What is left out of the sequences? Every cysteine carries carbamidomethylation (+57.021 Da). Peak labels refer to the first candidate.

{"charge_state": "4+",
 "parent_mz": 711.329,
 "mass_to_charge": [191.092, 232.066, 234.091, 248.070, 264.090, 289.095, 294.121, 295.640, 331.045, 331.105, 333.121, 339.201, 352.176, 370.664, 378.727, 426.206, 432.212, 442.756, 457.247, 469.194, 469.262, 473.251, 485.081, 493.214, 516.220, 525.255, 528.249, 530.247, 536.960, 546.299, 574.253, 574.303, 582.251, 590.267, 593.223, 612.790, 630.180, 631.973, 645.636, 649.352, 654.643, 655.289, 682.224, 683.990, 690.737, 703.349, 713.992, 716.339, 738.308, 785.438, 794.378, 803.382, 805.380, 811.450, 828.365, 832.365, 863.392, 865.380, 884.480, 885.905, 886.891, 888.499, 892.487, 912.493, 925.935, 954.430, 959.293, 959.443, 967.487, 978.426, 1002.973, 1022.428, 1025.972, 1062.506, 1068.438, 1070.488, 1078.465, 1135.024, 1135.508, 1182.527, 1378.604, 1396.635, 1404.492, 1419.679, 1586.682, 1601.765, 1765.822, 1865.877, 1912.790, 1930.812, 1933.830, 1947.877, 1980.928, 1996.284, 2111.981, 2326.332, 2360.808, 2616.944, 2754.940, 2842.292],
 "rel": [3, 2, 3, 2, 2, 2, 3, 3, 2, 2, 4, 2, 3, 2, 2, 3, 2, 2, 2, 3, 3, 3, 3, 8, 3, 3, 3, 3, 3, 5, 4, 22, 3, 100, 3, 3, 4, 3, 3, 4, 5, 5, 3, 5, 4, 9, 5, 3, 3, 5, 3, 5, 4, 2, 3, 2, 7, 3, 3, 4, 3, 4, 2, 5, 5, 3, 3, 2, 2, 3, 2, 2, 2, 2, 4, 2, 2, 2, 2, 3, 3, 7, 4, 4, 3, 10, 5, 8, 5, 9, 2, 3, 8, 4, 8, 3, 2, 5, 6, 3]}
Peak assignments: 493.214 is y4; 590.267 is y5; 295.640 is y5²⁺; 703.349 is y6; 352.176 is y6²⁺; 863.392 is y7; 1078.465 is y9; 1378.604 is y11; 885.905 is y15²⁺; 1930.812 is y16; 1135.024 is y19²⁺; 333.121 is b3; 574.303 is b5; 912.493 is b8; 1601.765 is b14; 1865.877 is b16; 1070.488 is b18²⁺; 713.992 is b18³⁺; 828.365 is y14-H2O²⁺; 1912.790 is y16-H2O; 1182.527 is y20-H2O²⁺; 528.249 is b9-NH3²⁺; 234.091 is a2; 2842.292 is precursor; 248.070 is CS internal; 289.095 is QC internal; 339.201 is PLQ internal; 473.251 is CAKI internal; 516.220 is HYTN internal; 530.247 is PAHSH internal
Peptide: TCAKIPLQCPAHSHYTNCLPACSR
How sure: confident, 99%
Theoretical neutral mass: 2841.2931 Da; Explained intensity: 50%; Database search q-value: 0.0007; Neutral mass: 2841.287 Da

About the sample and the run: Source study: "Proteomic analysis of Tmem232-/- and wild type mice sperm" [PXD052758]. The sample was prepared from Mus musculus. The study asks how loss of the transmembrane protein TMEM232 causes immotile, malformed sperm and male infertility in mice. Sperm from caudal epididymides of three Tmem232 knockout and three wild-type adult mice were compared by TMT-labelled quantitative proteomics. The sample: material: sperm from caudal epididymis; time: 8 weeks old; multiplexed genotypes: Tmem232 knockout and wild type. The sample was digested using trypsin. Run on timsTOF Pro. Where isotope peaks gave a fragment's charge, it was converted to its singly charged m/z.